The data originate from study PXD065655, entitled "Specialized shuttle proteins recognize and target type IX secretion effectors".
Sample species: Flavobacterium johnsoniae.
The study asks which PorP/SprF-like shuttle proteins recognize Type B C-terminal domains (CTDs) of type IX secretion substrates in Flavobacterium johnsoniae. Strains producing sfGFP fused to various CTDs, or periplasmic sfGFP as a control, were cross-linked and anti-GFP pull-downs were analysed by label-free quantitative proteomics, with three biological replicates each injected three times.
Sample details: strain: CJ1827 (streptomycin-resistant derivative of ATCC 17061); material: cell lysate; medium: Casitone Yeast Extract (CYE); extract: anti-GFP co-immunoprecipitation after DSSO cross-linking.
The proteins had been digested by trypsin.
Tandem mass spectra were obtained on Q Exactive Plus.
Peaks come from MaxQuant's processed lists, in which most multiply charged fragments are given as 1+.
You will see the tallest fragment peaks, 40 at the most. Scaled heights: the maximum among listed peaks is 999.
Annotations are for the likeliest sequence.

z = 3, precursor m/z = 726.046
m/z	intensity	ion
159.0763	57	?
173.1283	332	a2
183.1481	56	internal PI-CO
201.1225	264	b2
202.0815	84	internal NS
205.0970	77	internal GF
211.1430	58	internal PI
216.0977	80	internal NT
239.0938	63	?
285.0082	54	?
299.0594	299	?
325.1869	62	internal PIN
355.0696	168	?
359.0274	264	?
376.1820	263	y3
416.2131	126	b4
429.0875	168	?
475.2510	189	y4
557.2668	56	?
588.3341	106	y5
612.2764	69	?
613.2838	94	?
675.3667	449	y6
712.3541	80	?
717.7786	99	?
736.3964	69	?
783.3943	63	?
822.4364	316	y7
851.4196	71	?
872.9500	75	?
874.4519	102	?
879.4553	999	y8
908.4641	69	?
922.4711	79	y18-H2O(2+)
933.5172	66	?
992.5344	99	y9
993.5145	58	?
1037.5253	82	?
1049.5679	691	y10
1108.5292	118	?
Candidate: SLNTPINSSNVGLGFSLVNDK
Match confidence: 99%
Molecular formula: C94H154N26O33 | Matched intensity: 66% | Backbone bonds with an ion: 10 of 20 | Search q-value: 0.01 | Source protein: Type IX secretion system membrane protein PorP/SprF (Fjoh_3951, A5FCV6) | Residues: 67-87 | Organism: Flavobacterium johnsoniae | Neutral mass: 2175.116 Da | Specificity: one end was not made by the enzyme | Residues the ladder does not order: S1-L2, N3-T4, P5-V11, N19-K21